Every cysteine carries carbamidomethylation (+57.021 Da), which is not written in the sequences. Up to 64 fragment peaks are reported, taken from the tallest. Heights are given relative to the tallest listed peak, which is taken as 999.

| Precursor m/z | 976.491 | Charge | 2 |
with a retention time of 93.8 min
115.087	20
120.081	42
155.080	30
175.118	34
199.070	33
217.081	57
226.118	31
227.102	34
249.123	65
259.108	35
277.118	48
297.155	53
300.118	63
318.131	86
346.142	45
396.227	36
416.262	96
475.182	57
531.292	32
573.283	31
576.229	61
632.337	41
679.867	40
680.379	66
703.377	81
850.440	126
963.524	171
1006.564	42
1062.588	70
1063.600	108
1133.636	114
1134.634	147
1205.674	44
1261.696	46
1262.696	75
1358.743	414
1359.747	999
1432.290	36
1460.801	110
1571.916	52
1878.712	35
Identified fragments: 120.08 immonium F, 155.08 int. PG, 175.12 y1, 199.07 int. SE-H2O, 217.08 int. SE, 226.12 int. PGA, 249.12 a2, 259.11 b2-H2O, 277.12 b2, 297.16 int. PGAA, 300.12 int. SET-H2O, 318.13 int. SET, 346.14 b3-H2O, 396.23 int. PGAAV, 416.26 y4, 475.18 b4-H2O, 531.29 y5, 576.23 b5-H2O, 632.34 y6, 679.87 y14++, 703.38 y7, 850.44 y8, 963.52 y9, 1062.59 y10, 1133.64 y11, 1134.63 y11 13C, 1261.70 y13, 1358.74 y14
Peptide call: EFSETPGAAVLFATDVAAR
Estimated probability: 0.99
Competing matches: n/a
Modified residues: none
Explained intensity: 57%
Observed mass: 1950.967 Da

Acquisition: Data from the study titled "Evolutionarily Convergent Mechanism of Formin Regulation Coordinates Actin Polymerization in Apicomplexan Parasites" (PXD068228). The specimen is from Toxoplasma gondii ME49. Recorded for this sample: strain: ME49; extract: in-gel tryptic digest. Digestion enzyme: trypsin. MS instrument: Orbitrap Eclipse.